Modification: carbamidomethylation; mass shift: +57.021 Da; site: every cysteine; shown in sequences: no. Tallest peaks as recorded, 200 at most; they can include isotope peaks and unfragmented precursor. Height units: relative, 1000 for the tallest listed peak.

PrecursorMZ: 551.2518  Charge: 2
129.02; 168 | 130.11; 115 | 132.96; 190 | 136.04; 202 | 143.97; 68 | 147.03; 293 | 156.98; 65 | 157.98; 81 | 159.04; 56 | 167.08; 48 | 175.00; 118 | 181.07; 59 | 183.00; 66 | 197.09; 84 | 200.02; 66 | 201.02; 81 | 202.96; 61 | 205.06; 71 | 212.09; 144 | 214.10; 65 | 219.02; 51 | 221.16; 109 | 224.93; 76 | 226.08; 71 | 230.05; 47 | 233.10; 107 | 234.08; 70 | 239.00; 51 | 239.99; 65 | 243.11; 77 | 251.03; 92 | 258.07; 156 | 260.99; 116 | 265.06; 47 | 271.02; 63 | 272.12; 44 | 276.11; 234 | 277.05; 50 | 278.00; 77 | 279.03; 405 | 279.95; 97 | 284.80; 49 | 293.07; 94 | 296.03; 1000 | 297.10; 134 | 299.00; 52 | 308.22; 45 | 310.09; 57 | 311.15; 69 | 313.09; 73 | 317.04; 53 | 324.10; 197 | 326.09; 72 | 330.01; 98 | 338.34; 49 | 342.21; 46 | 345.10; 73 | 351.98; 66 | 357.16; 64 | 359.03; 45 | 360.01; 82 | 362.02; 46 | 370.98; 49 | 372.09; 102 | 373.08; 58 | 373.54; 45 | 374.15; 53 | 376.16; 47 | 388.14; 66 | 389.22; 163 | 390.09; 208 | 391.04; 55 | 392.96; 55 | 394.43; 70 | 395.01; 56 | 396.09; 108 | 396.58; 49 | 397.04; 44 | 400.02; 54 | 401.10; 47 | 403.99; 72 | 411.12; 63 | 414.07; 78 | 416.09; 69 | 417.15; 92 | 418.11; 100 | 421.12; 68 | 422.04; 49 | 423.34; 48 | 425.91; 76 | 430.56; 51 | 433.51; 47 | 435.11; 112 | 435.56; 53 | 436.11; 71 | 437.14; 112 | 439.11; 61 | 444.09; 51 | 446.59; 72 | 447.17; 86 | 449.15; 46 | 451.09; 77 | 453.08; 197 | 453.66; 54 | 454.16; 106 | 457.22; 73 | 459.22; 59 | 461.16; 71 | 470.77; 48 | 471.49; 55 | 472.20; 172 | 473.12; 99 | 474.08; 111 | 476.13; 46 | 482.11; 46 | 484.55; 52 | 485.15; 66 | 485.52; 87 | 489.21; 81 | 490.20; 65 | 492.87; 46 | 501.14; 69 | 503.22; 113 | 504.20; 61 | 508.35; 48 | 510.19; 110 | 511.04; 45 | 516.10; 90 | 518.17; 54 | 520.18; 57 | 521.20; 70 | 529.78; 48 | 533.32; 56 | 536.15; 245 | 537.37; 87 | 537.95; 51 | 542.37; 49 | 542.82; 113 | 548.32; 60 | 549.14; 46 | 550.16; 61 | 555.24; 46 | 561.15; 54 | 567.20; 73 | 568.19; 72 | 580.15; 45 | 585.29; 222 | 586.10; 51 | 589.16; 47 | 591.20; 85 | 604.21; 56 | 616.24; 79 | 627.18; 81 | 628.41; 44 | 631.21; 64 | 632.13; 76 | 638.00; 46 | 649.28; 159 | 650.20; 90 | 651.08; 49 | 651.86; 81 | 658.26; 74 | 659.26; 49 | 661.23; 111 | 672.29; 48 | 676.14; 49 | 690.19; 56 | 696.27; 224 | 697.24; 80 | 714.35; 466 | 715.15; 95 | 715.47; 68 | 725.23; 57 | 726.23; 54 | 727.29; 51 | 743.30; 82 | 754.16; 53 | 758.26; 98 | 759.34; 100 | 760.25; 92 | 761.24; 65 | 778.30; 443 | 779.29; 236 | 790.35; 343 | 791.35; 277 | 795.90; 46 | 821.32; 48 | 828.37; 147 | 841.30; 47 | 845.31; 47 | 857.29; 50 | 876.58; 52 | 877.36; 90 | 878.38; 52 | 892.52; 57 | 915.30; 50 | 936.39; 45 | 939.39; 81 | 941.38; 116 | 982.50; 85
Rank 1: CYEIM[+15.9949]LEK
Confidence in the match: high
Lower-ranked matches: -
Precursor error: +0.8 ppm
Explained intensity: 23%
Bonds covered: 7 of 7
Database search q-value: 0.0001
Source protein: Sulfate adenylyltransferase (sat, Q111K4)
Measured neutral mass: 1100.489 Da
Explained peaks: 129.02 (y1-H2O), 132.96 (a1), 136.04 (imm Y), 147.03 (y1), 258.07 (y2-H2O), 276.11 (y2), 296.03 (a2), 324.10 (b2), 389.22 (y3), 435.11 (b3-H2O), 453.08 (b3), 518.17 (y4-H2O), 536.15 (y4), 649.28 (y5), 778.30 (y6), 779.29 (y6 13C), 941.38 (y7)

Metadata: Species sampled: Trichodesmium erythraeum IMS101. Digestion enzyme: trypsin. The data come from Orbitrap Fusion. Expect fragment mass errors of up to 0.5 m/z.